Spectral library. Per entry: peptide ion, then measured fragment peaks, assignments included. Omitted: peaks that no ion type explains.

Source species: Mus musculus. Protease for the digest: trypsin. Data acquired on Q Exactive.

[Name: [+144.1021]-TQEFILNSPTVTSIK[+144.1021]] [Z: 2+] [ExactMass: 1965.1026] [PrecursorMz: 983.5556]
291.215   100 y_1+
650.327   85 b_4+
503.259   84 b_3+
145.108   39 cleaved tag
491.332   34 y_3+
763.413   33 b_5+
592.379   31 y_4+
404.299   30 y_2+
889.548   27 y_7+
622.332   23 a_4+
475.264   21 a_3+
246.156   21 b_1+
218.161   16 a_1+
374.215   15 b_2+
876.491   12 b_6+
405.176   11 internal-QEF
120.081   10 immonium F
976.583   10 y_8+
788.435   9 y_13-NH3++
691.449   9 y_5+
735.415   8 a_5+
199.107   7 internal-PT
//
Certainty: secure, 99%

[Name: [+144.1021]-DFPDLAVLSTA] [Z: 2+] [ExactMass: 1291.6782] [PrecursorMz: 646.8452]
803.404   100 b_6+
732.368   56 b_5+
619.284   48 b_4+
120.081   28 immonium F
902.472   25 b_7+
145.108   20 cleaved tag
191.102   18 y_2+
407.205   17 b_2+
173.092   13 y_2-H2O+
775.411   8 a_6+
278.134   6 y_3+
704.371   6 a_5+
//
Certainty: secure, 99%